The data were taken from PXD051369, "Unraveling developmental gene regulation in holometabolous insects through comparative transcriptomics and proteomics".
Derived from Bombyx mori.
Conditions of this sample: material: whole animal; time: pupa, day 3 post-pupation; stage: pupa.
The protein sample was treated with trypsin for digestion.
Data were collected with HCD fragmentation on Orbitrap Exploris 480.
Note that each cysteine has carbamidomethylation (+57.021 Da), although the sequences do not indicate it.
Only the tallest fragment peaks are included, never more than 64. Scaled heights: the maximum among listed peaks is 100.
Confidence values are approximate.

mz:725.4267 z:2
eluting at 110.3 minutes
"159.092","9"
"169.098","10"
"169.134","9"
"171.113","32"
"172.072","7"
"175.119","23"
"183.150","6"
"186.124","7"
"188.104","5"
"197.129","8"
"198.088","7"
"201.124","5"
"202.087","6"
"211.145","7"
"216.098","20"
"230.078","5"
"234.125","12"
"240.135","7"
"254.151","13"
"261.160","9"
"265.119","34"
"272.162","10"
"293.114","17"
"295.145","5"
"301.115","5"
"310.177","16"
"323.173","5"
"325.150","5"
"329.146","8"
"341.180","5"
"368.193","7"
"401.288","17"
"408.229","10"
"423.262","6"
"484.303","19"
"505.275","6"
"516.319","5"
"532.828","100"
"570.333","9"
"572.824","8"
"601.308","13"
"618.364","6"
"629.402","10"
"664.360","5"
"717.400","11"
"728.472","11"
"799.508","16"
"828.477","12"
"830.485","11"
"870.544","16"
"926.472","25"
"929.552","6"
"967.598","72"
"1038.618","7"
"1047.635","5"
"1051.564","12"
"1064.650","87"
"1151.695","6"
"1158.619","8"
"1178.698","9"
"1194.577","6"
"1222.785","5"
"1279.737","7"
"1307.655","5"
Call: AVTNPPAAVLDLLR
Est. probability: 99%
Alternative assignments: none in contention
Modifications: none
Molecular formula: C65H112N18O19
Calculated mass: 1448.8351 Da
Intensity explained: 58%
Cleavages seen: 11 of 13
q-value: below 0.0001
Observed mass: 1448.839 Da
Residues the ladder does not order: A1-V2
What each peak is:
ion	m/z
int. PA	169.098
b2	171.113
y1	175.119
int. TN-CO	188.104
int. TN-H2O	198.088
int. VT	201.124
int. TN	216.098
int. PAA	240.135
b3-H2O	254.151
b3	272.162
b4-H2O	368.193
y3	401.288
y9 2+	484.303
y4	516.319
y10 2+	532.828
y5	629.402
y6	728.472
y7	799.508
y8	870.544
y9	967.598
y10	1064.650
y11	1178.698
y12	1279.737